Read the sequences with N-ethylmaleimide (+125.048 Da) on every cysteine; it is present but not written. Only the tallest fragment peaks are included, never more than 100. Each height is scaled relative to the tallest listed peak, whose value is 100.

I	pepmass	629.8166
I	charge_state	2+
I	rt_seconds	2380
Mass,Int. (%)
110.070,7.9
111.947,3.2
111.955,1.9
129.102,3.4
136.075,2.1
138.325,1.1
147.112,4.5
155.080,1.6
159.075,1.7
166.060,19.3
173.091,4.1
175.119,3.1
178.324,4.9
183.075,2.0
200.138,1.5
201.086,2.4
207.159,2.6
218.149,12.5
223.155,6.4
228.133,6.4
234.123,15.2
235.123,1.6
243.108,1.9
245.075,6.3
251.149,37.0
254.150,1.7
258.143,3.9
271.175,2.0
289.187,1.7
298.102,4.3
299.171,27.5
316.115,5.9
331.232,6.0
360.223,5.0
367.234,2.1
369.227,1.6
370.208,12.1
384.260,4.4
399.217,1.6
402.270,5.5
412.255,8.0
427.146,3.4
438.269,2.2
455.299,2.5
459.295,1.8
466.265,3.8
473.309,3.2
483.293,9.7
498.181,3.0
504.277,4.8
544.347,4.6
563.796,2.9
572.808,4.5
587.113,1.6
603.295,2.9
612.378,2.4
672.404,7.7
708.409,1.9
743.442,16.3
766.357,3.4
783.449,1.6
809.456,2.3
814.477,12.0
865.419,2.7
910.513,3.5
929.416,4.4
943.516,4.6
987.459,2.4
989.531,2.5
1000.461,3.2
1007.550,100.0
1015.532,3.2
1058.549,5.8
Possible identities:
1. EADEAAQALAAAK - 99%
Calculated mass: 1257.6201 Da | Error: -1.1 ppm | Bond coverage: 11 of 12 | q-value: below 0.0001 | Protein match: BY PROTMAP: gi|472585892|gb|EMS23434.1| Heat shock factor (HSF)-type transcription factor [Rhodosporidium toruloides NP11] gi|647395709|emb|CDR37350.1| RHTO0S02e13784g1_1 [Rhodosporidium toruloides] (FGENESH: predicted gene_5.91, A0A0K3CDQ5) | Residues: 751-763 | Observed mass: 1257.619 Da | Order taken from the database: E1-A2
Assignments: {"743.442": "y8", "218.149": "y2", "814.477": "y9", "672.404": "y7", "316.115": "b3", "1058.549": "y11", "360.223": "y4", "943.516": "y10", "544.347": "y6", "147.112": "y1", "298.102": "b3-H2O", "173.091": "a2", "427.146": "b4-H2O", "129.102": "y1-H2O", "473.309": "y5", "498.181": "b5-H2O", "201.086": "b2", "271.175": "y3-H2O", "183.075": "b2-H2O", "289.187": "y3", "200.138": "y2-H2O"}

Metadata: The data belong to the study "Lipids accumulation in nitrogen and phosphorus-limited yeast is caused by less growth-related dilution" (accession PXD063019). Species in the dataset: Yarrowia lipolytica and Rhodotorula toruloides. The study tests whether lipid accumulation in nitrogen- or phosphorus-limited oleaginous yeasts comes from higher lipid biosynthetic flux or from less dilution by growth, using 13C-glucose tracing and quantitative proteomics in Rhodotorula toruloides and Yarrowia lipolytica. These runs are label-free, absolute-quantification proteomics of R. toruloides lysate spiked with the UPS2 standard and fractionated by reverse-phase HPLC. Experimental condition: strain: IFO0880; material: cells; method: label-free data-dependent acquisition, Orbitrap Fusion Lumos. Digested with trypsin. Which fragmentation method? HCD.